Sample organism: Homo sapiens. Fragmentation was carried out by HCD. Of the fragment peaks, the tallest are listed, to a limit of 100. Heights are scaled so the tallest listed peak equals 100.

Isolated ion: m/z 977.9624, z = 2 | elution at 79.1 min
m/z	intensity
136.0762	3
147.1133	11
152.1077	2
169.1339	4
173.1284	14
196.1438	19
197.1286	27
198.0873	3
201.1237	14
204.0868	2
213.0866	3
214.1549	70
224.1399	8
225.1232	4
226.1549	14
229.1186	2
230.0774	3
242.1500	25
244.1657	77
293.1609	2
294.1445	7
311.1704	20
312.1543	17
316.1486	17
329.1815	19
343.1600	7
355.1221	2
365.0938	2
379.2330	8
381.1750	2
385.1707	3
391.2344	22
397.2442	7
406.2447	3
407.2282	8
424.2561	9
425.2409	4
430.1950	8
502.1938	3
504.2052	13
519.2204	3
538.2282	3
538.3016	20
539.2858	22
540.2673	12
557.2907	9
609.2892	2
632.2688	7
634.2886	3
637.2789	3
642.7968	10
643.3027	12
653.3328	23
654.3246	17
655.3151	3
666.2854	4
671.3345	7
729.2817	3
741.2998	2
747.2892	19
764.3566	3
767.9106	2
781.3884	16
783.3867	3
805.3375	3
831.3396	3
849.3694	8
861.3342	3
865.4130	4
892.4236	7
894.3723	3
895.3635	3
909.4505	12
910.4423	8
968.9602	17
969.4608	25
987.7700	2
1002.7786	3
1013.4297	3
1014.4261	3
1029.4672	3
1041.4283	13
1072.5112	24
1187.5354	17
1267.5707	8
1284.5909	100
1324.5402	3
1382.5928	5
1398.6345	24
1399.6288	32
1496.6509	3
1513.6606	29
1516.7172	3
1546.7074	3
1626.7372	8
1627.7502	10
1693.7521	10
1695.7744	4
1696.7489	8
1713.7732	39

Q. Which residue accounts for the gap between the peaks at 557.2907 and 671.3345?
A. Between the peaks lies a gap of 114.0438, matching asparagine (N), for which the residue mass is 114.0429.

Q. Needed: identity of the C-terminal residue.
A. Lysine, symbol K.

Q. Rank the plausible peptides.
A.
1. QISLDNPDYQQDFFPK (0.99)

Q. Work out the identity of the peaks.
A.
ion	m/z
y10	1284.5909
y2	244.1657
a2	214.1549
y14	1713.7732
b12-18	1399.6288
y12	1513.6606
b2	242.1500
precursor-17^2	969.4608
y8	1072.5112
y11	1398.6345
y5	653.3328
y3	391.2344
b5-18	539.2858
b3-18	311.1704
y4	538.3016
b3	329.1815
b3-17	312.1543
precursor-18^2	968.9602
internal SLD	316.1486
y9	1187.5354
y6	781.3884
internal IS-28	173.1284
internal IS	201.1237
y2-18	226.1549
internal PDYQ	504.2052
b5-17	540.2673
y7	909.4505
y10^2 13C	643.3027
y1	147.1133
y13 13C	1627.7502
b14-18	1693.7521
y10^2	642.7968
b4-18	424.2561
b5	557.2907
y14-17	1696.7489
y10-17	1267.5707
y13	1626.7372
internal SLDN	430.1950
b2-18	224.1399
internal PDYQQ	632.2688
y7-17	892.4236
b6	671.3345
internal LDN	343.1600
y14-18	1695.7744
b8-18	865.4130
b2-17	225.1232
b4-17	425.2409
internal PD	213.0866
y6-17	764.3566
y10-17^2	634.2886
imm. Y	136.0762
internal QDFF	538.2282
internal QQDF	519.2204
internal DN	230.0774
internal LD	229.1186

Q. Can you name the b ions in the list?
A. b2, b3, b5 and b6.

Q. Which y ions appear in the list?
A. y1, y2, y3, y4, y5, y6, y7, y8, y9, y10, y11, y12, y13 and y14.